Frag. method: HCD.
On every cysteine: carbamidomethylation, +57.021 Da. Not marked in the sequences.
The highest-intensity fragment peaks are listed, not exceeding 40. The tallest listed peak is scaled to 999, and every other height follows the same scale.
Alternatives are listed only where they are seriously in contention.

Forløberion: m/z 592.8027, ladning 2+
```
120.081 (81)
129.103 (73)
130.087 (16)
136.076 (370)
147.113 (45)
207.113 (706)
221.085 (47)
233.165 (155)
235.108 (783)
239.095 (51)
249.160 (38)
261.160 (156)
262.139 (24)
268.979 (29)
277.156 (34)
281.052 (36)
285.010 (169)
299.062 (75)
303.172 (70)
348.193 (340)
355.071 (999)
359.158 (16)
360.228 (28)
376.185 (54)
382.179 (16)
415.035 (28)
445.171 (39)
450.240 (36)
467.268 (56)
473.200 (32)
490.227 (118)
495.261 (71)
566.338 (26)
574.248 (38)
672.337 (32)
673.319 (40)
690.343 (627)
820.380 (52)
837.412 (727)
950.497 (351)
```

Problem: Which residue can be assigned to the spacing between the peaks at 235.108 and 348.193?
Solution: The gap amounts to 113.085; the matching residue is leucine or isoleucine (L/I) at residue mass 113.084.

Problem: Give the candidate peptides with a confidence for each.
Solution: AYLFVTNNDK
Match confidence: 0.99

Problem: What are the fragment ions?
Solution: 235.108: b2+; 837.412: y7+; 207.113: a2+; 690.343: y6+; 136.076: immonium Y; 950.497: y8+; 348.193: b3+; 261.160: internal LF; 233.165: internal LF-CO; 490.227: y4+; 120.081: immonium F; 129.103: y1-H2O+; 495.261: b4+; 467.268: a4+; 376.185: y3+; 820.380: y7-NH3+; 147.113: y1+; 673.319: y6-NH3+; 445.171: internal TNND; 249.160: internal YL-CO; 574.248: y5-NH3+; 277.156: internal YL; 672.337: y6-H2O+; 473.200: y4-NH3+; 360.228: internal LFV; 262.139: y2+; 130.087: y1-NH3+; 359.158: y3-NH3+

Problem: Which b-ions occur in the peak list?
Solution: b2, b3 and b4.

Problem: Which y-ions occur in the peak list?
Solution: y1, y2, y3, y4, y6, y7 and y8.